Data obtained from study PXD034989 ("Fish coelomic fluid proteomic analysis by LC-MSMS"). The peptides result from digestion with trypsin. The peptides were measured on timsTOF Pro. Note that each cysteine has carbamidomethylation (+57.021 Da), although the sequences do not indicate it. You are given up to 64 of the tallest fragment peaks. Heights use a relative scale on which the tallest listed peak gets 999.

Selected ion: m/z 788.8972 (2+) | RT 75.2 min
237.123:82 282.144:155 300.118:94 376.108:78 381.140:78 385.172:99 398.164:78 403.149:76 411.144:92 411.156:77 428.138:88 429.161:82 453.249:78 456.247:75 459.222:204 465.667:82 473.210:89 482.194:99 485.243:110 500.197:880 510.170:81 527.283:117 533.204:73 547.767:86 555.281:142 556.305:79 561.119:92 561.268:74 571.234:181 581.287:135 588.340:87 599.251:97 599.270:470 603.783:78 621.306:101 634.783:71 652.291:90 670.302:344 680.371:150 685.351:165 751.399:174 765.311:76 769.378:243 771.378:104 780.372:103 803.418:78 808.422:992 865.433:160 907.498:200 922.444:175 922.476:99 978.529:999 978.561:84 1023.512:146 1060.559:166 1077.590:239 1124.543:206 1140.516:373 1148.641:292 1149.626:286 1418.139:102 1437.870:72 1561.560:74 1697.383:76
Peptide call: DPSEAVAVGAVESAFK (secure, 99%)
Modifications: none
Monoisotopic mass: 1575.7781 Da
Precursor error: +1.1 ppm
Explained intensity: 56%
Bond coverage: 9 of 15
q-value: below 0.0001
Protein match: Pyruvate kinase (pkma, A0A8C9XX35)
Precursor neutral mass: 1575.780 Da
Stretches of unproven order: D1-S3, E12-K16
Labelled peaks: {"y(5)": 581.29, "y(6)": 680.37, "y(7)": 751.40, "y(8)": 808.42, "y(9)": 907.50, "y(10)": 978.53, "y(11)": 1077.59, "y(12)": 1148.64, "b(3)": 300.12, "b(4)": 429.16, "b(5)": 500.20, "b(6)": 599.27, "b(7)": 670.30, "b(8)": 769.38, "y(11)-NH3": 1060.56, "b(4)-H2O": 411.16, "b(5)-H2O": 482.19, "b(7)-H2O": 652.29, "precursor-NH3 2+": 780.37, "int PSEA": 385.17, "int PSEAVA": 555.28}